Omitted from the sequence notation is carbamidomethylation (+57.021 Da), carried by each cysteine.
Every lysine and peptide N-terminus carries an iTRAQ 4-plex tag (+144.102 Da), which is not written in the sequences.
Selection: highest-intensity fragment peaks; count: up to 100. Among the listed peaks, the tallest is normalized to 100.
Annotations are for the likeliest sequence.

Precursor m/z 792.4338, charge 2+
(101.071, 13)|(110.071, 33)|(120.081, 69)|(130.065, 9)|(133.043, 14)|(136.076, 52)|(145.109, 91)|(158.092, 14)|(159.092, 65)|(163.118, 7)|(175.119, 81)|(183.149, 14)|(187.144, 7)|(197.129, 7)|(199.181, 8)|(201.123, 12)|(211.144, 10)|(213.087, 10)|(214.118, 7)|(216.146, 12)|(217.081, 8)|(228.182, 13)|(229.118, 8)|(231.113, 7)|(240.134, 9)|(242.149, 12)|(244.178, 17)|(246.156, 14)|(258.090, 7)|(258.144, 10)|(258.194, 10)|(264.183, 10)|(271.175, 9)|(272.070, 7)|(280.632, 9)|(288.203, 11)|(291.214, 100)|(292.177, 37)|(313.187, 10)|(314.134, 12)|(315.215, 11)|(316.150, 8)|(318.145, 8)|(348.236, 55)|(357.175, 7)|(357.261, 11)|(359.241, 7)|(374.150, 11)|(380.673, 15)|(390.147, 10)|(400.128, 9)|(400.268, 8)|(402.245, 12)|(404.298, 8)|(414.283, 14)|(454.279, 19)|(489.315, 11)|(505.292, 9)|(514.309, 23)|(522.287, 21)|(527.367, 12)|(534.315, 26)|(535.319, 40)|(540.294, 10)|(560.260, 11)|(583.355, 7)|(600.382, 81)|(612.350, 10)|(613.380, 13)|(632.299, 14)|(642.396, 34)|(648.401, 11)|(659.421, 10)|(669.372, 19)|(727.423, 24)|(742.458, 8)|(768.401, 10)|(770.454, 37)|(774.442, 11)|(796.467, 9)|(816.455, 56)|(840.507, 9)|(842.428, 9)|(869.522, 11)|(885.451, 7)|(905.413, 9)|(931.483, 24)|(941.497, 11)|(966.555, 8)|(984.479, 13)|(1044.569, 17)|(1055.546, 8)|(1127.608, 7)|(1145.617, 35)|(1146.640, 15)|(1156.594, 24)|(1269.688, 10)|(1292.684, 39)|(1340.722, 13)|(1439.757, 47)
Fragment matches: 101.07 = imm(Q) | 120.08 = imm(F) | 145.11 = tag ion | 158.09 = y1-NH3 | 175.12 = y1 | 264.18 = a1 | 271.18 = y2-NH3 | 288.20 = y2 | 292.18 = b1 | 313.19 = internal-LQA | 357.18 = internal-DLQ | 359.24 = y3 | 522.29 = b3-H2O | 540.29 = b3 | 583.36 = y5-NH3 | 600.38 = y5 | 768.40 = b5 | 816.46 = y7 | 931.48 = y8 | 984.48 = b7 | 1044.57 = y9 | 1127.61 = y10-H2O | 1145.62 = y10 | 1292.68 = y11
Best hit: FFTLDTDLQALR
Match confidence: very high, 99%
PTMs: only the fixed ones
Molecular formula: C70[13C]3H114N17[15N]O21
Explained intensity: 36%
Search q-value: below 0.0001
Protein: Inactive phospholipase C-like protein 1 (Plcl1, Q3USB7)
Measured neutral mass: 1582.853 Da
Stretches of unproven order: T6-D7, L8-Q9

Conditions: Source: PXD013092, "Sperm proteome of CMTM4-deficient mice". Organism of origin: Mus musculus. Sample conditions: material: sperm; itraq mix: Cmtm4 knockout and wild type. Cleaved with trypsin. Spectra from Q Exactive.